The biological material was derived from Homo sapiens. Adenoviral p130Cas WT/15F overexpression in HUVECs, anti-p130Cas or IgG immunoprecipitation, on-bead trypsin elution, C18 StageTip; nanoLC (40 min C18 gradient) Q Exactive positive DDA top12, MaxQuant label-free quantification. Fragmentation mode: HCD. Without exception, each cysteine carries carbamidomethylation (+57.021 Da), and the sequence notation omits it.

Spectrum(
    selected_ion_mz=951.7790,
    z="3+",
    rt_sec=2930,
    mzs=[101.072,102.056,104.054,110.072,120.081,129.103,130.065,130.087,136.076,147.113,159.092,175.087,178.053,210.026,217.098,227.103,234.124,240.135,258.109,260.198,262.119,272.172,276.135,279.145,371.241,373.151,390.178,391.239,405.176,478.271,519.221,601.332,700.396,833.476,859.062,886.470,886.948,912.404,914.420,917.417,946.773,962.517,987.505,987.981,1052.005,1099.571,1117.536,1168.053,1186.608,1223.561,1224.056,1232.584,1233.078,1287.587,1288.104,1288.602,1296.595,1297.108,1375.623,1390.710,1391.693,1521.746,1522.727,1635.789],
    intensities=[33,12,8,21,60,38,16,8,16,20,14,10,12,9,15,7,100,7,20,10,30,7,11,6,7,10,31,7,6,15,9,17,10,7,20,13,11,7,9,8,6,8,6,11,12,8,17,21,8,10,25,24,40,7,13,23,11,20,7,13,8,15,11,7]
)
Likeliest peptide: NFQETMEAMHIMGFSHEEILSMLK
Reliability: 99%
Modifications: none; Theoretical neutral mass: 2852.3006 Da; Precursor mass error: +5.1 ppm; Share of listed intensity explained: 71%; Bonds covered: 16 of 23; From protein: Myosin-10 (MYH10, P35580); Position in protein: 325-348; Species: Homo sapiens; Stretches of unproven order: N1-F2, A8-I11, G13-F14, E18-L20
Labelled peaks: 147.11 -> y1 | 260.20 -> y2 | 391.24 -> y3 | 478.27 -> y4 | 833.48 -> y7 | 962.52 -> y8 | 1099.57 -> y9 | 1186.61 -> y10 | 1390.71 -> y12 | 1521.75 -> y13 | 987.51 -> y17++ | 1052.01 -> y18++ | 1117.54 -> y19++ | 1168.05 -> y20++ | 1232.58 -> y21++ | 1296.60 -> y22++ | 262.12 -> b2 | 390.18 -> b3 | 519.22 -> b4 | 129.10 -> y1-H2O | 130.09 -> y1-NH3 | 1223.56 -> y21-H2O++ | 1224.06 -> y21-NH3++ | 1287.59 -> y22-H2O++ | 1288.10 -> y22-NH3++ | 373.15 -> b3-NH3 | 234.12 -> a2 | 258.11 -> internal QE | 276.14 -> internal FQ | 405.18 -> internal FQE | 101.07 -> immonium Q | 102.06 -> immonium E | 104.05 -> immonium M | 110.07 -> immonium H | 120.08 -> immonium F | 1233.08 -> y21++ isotope | 1288.60 -> y22-NH3++ isotope